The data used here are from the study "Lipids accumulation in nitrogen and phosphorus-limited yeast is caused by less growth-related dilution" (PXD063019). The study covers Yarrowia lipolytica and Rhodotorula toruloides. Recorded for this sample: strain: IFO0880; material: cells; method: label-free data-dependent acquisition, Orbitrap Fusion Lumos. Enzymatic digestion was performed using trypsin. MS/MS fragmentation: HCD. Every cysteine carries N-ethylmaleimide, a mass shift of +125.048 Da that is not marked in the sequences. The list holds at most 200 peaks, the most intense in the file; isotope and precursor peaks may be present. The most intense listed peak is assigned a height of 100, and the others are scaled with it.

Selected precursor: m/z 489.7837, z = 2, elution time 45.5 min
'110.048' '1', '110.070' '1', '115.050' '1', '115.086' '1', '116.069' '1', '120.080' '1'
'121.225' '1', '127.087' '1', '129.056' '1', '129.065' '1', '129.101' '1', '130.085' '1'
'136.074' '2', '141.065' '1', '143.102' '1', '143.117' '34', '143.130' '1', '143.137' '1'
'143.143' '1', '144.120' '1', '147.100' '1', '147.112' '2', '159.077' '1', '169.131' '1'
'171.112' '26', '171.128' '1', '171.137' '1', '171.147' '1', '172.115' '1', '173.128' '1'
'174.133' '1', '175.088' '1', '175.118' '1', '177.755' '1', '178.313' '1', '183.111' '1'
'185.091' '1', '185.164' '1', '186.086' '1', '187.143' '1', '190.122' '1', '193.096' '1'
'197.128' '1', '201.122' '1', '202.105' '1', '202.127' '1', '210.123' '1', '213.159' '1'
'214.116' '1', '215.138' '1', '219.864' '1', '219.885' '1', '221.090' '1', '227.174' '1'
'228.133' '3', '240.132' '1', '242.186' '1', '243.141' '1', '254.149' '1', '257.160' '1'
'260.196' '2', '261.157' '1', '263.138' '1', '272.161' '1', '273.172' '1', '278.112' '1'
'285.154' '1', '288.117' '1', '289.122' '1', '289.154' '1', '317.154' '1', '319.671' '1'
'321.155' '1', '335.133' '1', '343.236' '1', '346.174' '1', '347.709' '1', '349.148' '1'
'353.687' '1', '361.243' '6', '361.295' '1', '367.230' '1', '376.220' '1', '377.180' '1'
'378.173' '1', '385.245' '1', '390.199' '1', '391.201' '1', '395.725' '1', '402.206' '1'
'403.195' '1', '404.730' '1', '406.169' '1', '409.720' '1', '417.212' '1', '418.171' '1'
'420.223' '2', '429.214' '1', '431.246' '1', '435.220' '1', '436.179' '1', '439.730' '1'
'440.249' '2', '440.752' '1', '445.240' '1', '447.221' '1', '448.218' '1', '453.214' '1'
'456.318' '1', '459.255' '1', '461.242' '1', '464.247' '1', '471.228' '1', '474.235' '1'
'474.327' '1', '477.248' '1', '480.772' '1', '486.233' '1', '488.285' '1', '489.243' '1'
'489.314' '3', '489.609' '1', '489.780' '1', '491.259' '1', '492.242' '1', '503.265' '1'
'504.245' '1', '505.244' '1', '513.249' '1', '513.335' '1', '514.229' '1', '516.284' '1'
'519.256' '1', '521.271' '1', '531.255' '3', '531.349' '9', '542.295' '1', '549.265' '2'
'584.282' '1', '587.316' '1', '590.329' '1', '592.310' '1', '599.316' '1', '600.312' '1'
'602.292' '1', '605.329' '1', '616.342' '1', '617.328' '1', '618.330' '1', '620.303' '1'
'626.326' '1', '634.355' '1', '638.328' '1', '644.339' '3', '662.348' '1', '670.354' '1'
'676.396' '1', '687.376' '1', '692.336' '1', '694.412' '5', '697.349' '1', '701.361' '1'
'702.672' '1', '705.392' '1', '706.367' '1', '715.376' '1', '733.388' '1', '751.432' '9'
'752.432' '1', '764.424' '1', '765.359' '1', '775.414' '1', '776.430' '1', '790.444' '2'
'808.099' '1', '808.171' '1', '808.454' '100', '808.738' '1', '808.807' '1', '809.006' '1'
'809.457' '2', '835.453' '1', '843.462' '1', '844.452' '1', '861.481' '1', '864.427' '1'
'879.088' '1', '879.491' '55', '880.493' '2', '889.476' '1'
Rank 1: VAGGYGLTLK, probability 0.99
Elemental formula: C45H75N11O13 | Monoisotopic mass: 977.5546 Da | Precursor error: -1.8 ppm | Explained intensity: 84% | Bond coverage: 9 of 9 | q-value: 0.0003 | Neutral mass: 977.553 Da | Order not shown by the fragments: none
Interpreted peaks: y1 = 147.11, y2 = 260.20, y3 = 361.24, y4 = 474.33, y5 = 531.35, y6 = 694.41, y6++ = 347.71, y7 = 751.43, y7++ = 376.22, y8 = 808.45, y8++ = 404.73, y9 = 879.49, y9++ = 440.25, b2 = 171.11, b3 = 228.13, b4 = 285.15, b5 = 448.22, b6 = 505.24, y1-H2O = 129.10, y1-NH3 = 130.09, y2-H2O = 242.19, y3-H2O = 343.24, y4-H2O = 456.32, y5-H2O = 513.34, y6-H2O = 676.40, y8-H2O = 790.44, y8-H2O++ = 395.73, y9-H2O = 861.48, y9-H2O++ = 431.25, b3-H2O = 210.12, b8-H2O = 701.36, a2 = 143.12, a4 = 257.16, a5 = 420.22, a6 = 477.25, precursor-H2O++ = 480.77, precursor++ = 489.78, internal GG = 115.05, internal AG = 129.07, internal AGG = 186.09, internal LT-CO = 187.14, internal GY-CO = 193.10, internal LT-H2O = 197.13, internal LT = 215.14, internal GY = 221.09, internal GLT-H2O = 254.15, internal GLT = 272.16, internal GGY = 278.11, internal GGYG = 335.13, internal AGGY = 349.15, internal GLTL = 385.25, internal YGLT = 435.22, imm. Y = 136.07, y9++ M+1 = 440.75, y7 M+1 = 752.43, y9 M+1 = 880.49